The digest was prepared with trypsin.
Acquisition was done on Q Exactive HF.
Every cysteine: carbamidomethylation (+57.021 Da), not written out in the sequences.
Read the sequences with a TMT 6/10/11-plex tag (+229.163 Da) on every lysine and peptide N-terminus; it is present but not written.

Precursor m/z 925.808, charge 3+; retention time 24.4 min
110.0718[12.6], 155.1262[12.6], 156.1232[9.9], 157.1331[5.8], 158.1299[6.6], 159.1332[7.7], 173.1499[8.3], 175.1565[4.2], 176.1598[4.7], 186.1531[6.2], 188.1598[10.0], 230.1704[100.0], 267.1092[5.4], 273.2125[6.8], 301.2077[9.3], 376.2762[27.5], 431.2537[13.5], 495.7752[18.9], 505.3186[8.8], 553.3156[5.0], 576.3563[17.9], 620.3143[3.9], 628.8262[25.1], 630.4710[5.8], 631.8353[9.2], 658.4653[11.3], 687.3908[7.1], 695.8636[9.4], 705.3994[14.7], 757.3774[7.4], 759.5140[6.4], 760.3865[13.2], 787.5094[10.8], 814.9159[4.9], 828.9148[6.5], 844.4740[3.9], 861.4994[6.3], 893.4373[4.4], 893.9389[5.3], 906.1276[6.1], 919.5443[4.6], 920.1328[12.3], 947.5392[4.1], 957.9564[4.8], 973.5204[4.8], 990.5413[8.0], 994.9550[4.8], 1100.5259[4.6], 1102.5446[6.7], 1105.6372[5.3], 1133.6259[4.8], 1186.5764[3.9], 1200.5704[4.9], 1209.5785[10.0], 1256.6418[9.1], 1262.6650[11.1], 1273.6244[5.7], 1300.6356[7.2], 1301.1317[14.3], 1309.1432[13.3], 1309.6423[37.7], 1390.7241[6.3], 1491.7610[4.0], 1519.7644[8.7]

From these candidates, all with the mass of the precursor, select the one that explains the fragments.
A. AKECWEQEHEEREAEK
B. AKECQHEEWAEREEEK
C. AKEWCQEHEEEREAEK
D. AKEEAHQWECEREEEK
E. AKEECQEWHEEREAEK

(A)
Matched ions (b and y): 28 for A, 9 for B, 20 for C, 7 for D and 21 for E.

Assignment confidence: very strong
Explained peaks: 110.0718 (immonium H) | 230.1704 (tag ion) | 267.1092 (internal EH) | 273.2125 (a1) | 301.2077 (b1) | 376.2762 (y1) | 431.2537 (y5(2+)) | 495.7752 (y6(2+)) | 505.3186 (y2) | 576.3563 (y3) | 620.3143 (y8-NH3(2+)) | 628.8262 (y8(2+)) | 630.4710 (a2) | 631.8353 (b6(2+)) | 658.4653 (b2) | 687.3908 (y4-H2O) | 695.8636 (b7(2+)) | 705.3994 (y4) | 757.3774 (y10(2+)) | 759.5140 (a3) | 760.3865 (b8(2+)) | 787.5094 (b3) | 828.9148 (b9(2+)) | 844.4740 (y5-NH3) | 861.4994 (y5) | 893.4373 (b10(2+)) | 893.9389 (b10(2+) iso1) | 919.5443 (a4) | 920.1328 (precursor-NH3(3+)) | 947.5392 (b4) | 957.9564 (b11(2+)) | 973.5204 (y6-NH3) | 990.5413 (y6) | 994.9550 (y13(2+)) | 1100.5259 (b13(2+)) | 1133.6259 (b5) | 1200.5704 (b15(2+)) | 1256.6418 (y8) | 1262.6650 (b6) | 1390.7241 (b7) | 1491.7610 (a8) | 1519.7644 (b8)